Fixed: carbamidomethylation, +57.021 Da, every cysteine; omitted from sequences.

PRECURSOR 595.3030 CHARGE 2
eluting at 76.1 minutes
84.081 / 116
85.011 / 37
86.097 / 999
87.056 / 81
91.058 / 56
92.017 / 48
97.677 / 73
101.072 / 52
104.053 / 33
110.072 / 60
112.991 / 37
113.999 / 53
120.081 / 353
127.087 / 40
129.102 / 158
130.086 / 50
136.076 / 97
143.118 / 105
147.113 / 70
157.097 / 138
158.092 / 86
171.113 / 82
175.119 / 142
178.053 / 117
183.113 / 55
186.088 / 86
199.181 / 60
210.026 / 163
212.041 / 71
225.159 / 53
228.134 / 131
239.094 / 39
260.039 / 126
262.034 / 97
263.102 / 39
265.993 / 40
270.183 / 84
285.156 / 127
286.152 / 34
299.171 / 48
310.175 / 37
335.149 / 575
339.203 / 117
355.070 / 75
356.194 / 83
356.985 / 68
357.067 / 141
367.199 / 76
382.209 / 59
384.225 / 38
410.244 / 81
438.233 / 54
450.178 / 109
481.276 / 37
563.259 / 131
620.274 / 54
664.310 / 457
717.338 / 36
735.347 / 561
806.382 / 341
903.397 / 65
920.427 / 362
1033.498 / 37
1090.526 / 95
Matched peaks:
y1 175.119
y2 335.149
y3 450.178
y4 563.259
y5 664.310
y6 735.347
y7 806.382
y8 920.427
y10 1090.526
b2 157.097
b3 270.183
b4 384.225
y1-NH3 158.092
y6-H2O 717.338
y8-NH3 903.397
b4-NH3 367.199
b5-NH3 438.233
a2 129.102
int GL-CO 143.118
int GL 171.113
int NA 186.088
int LN 228.134
int GLN 285.156
int LNA 299.171
int GLNA 356.194
imm(L/I) 86.097
imm(N) 87.056
Candidate peptides:
- VGLNAATLDCR (almost certain)
Molecular formula: C48H84N16O17S
Calculated monoisotopic mass: 1188.5921 Da

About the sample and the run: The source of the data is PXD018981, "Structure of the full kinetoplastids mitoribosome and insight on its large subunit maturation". Organisms in this study: Leishmania tarentolae and Trypanosoma cruzi cruzi. Proteolysis was carried out with trypsin. The instrument in this experiment was Q Exactive; ions were fragmented by HCD.